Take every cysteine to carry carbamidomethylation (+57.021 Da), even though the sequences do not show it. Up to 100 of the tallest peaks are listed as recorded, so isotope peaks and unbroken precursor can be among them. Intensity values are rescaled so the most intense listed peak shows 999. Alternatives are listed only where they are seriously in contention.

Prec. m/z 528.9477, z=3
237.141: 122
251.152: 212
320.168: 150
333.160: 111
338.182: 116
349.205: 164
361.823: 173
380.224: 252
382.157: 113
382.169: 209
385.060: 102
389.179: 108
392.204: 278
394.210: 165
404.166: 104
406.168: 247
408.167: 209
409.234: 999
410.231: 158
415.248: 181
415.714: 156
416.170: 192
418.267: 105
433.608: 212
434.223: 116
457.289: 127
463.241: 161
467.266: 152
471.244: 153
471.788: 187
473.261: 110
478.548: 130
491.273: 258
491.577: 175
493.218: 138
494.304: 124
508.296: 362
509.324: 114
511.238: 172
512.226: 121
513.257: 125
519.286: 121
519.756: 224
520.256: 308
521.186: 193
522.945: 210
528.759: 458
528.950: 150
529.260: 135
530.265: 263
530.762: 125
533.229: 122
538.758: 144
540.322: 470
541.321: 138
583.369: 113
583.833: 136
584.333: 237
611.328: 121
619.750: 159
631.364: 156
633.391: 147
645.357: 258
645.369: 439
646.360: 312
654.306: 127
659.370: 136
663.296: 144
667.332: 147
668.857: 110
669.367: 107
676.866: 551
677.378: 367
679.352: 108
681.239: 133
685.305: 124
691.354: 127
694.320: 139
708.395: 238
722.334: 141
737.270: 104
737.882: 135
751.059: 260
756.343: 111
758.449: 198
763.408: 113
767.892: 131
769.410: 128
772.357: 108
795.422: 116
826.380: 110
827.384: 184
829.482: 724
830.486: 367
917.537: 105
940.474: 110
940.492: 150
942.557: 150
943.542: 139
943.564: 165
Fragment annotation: [(338.182, "int. SHL"), (392.204, "y3-NH3"), (409.234, "y3"), (415.248, "y7²⁺"), (471.788, "y8²⁺"), (491.273, "y4-NH3"), (508.296, "y4"), (522.945, "prec-H2O³⁺"), (528.950, "prec³⁺"), (540.322, "y9²⁺"), (583.833, "y10²⁺"), (645.357, "y5"), (676.866, "y11²⁺"), (756.343, "b6"), (758.449, "y6"), (827.384, "b7"), (829.482, "y7"), (830.486, "y7 13C"), (940.474, "b8"), (942.557, "y8"), (943.564, "y8 13C")]
ID: TMWSHLALHVPHR (prob. 0.50); alternatively TMWSHIALHVPHR (prob. 0.50)
Mass alone cannot separate the I and L versions.
Precursor neutral mass: 1583.821 Da

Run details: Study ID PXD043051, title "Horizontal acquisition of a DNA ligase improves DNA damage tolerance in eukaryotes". Organism(s): Adineta vaga. Conditions of this sample: material: whole animal soluble protein extract. Digestion of the proteins employed trypsin. The instrument was timsTOF Pro.